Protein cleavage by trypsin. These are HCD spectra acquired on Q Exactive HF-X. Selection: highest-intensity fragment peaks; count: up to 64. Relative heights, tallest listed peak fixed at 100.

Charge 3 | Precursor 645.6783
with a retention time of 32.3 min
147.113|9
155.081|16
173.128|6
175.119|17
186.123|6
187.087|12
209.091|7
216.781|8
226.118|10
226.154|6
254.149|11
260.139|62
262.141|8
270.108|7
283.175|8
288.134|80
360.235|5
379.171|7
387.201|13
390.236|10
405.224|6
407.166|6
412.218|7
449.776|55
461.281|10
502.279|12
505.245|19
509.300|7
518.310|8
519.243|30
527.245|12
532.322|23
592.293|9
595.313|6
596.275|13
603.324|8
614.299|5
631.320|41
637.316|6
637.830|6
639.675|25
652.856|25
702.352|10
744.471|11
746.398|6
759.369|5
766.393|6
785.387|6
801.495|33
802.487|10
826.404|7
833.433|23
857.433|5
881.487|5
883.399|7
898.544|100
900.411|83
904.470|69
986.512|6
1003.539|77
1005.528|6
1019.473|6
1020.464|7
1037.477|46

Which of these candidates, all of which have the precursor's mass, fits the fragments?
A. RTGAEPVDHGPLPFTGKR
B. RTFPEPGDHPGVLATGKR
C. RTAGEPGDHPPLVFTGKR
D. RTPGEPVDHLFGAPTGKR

Candidate B, RTFPEPGDHPGVLATGKR. b and y ions matched in the spectrum: 4 for A, 19 for B, 3 for C and 3 for D.

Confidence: confident, 99%
Fragment assignments: 898.544 (y9), 900.411 (b8), 449.776 (y9(2+)), 1037.477 (b9), 631.320 (b5), 801.495 (y8), 519.243 (b9(2+)), 639.675 (parent-H2O(3+)), 652.856 (y13(2+)), 532.322 (y5), 175.119 (y1), 155.081 (PG internal), 596.275 (b11(2+)), 502.279 (b4), 254.149 (PGV internal), 744.471 (y7), 461.281 (y4), 702.352 (b13(2+)), 603.324 (a5), 518.310 (y10(2+)), 509.300 (y10-H2O(2+)), 270.108 (PGD internal), 883.399 (b8-NH3), 407.166 (PGDH internal), 186.123 (GK internal), 1019.473 (b9-H2O), 405.224 (b3), 785.387 (b7), 614.299 (b5-NH3), 360.235 (y3)
Apparently also in the isolation window: TWVASNEIKDK [z=2] - 147.113 (y1), 262.141 (y2), 288.134 (b2), 387.201 (b3), 390.236 (y3), 746.398 (y6), 833.433 (y7), 904.470 (y8), 1003.539 (y9)